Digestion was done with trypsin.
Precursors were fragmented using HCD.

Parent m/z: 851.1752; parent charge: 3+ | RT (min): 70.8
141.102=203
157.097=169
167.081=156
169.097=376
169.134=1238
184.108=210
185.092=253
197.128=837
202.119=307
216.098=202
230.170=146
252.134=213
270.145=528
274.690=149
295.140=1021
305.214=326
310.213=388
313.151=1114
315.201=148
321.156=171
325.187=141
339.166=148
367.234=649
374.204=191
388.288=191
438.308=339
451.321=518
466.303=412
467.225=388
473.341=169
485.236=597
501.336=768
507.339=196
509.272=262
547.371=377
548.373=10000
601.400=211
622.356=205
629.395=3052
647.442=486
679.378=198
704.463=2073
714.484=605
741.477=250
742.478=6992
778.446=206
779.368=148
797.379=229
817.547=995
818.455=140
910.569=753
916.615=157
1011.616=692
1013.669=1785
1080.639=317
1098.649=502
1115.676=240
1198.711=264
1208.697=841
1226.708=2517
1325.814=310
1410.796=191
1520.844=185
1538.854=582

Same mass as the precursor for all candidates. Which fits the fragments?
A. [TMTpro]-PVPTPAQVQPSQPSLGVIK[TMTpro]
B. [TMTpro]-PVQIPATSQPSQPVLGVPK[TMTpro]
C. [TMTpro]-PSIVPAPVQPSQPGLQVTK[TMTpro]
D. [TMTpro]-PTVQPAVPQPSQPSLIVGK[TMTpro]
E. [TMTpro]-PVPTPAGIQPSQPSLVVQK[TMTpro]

Answer: B, [TMTpro]-PVQIPATSQPSQPVLGVPK[TMTpro].

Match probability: 99%
Matched peaks: 451.32 = y(1), 548.37 = y(2), 274.69 = y(2)++, 647.44 = y(3), 704.46 = y(4), 817.55 = y(5), 916.62 = y(6), 1013.67 = y(7), 507.34 = y(7)++, 1325.81 = y(10), 501.34 = b(2), 629.40 = b(3), 742.48 = b(4), 910.57 = b(6), 1011.62 = b(7), 1098.65 = b(8), 1226.71 = b(9), 1410.80 = b(11), 1538.85 = b(12), 1080.64 = b(8)-H2O, 1208.70 = b(9)-H2O, 1520.84 = b(12)-H2O, 473.34 = a(2), 601.40 = a(3), 714.48 = a(4), 1198.71 = a(9), 141.10 = internal PA-CO, 157.10 = internal GV, 167.08 = internal PS-H2O, 169.10 = internal PA, 169.13 = internal PV-CO, 185.09 = internal PS, 197.13 = internal PV, 216.10 = internal SQ, 252.13 = internal PAT-H2O, 270.15 = internal PAT, 295.14 = internal SQP-H2O, 310.21 = internal PVL, 313.15 = internal SQP, 325.19 = internal QPV, 367.23 = internal PVLG, 466.30 = internal PVLGV, 485.24 = internal PATSQ, 509.27 = internal PSQPV, 622.36 = internal PSQPVL, 305.21 = cleaved tag